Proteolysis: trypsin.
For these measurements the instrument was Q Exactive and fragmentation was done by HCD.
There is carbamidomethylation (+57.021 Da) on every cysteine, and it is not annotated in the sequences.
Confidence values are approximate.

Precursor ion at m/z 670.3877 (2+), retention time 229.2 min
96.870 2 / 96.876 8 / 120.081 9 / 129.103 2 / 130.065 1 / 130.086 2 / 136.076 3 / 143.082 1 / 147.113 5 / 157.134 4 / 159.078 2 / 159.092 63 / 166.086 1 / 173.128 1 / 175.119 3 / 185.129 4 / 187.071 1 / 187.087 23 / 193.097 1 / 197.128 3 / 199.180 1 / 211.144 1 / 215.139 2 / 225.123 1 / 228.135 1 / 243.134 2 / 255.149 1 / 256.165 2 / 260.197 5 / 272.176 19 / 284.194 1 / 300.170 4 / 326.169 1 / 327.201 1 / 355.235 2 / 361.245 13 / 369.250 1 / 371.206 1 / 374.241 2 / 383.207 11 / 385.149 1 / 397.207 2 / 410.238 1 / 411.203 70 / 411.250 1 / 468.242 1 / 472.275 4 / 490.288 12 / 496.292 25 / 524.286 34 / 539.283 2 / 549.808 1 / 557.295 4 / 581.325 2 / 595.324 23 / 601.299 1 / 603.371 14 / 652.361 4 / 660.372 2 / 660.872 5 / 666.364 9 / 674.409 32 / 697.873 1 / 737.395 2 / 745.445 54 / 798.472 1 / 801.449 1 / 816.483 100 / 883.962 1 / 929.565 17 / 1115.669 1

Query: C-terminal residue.
Lysine, i.e. K.

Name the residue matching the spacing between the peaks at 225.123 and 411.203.
Difference 186.080, in line with tryptophan (W) (residue mass 186.079).

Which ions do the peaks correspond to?
y1-H2O+ at 129.103, y1-NH3+ at 130.086, internal AA at 143.082, y1+ at 147.113, internal IA-CO at 157.134, imm(W) at 159.092, internal IA at 185.129, a2+ at 197.128, internal TL at 215.139, b2+ at 225.123, internal IE at 243.134, internal IAA at 256.165, y2+ at 260.197, internal LW-CO at 272.176, internal LW at 300.170, internal IAAA at 327.201, y3+ at 361.245, internal WIA at 371.206, a3+ at 383.207, b3+ at 411.203, y4-H2O+ at 472.275, y4+ at 490.288, a4+ at 496.292, b4+ at 524.286, y10-NH3++ at 549.808, b5+ at 595.324, y5+ at 603.371, b6+ at 666.364, y6+ at 674.409, b7+ at 737.395, y7+ at 745.445, y8-H2O+ at 798.472, y8+ at 816.483, y9+ at 929.565

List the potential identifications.
[-17.0265]-QLWIAAAIETLK
Probability: 99%

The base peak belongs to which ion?
Ion: y8+. m/z: 816.483. Corresponds to the last 8 residues (AAAIETLK), charge 1+.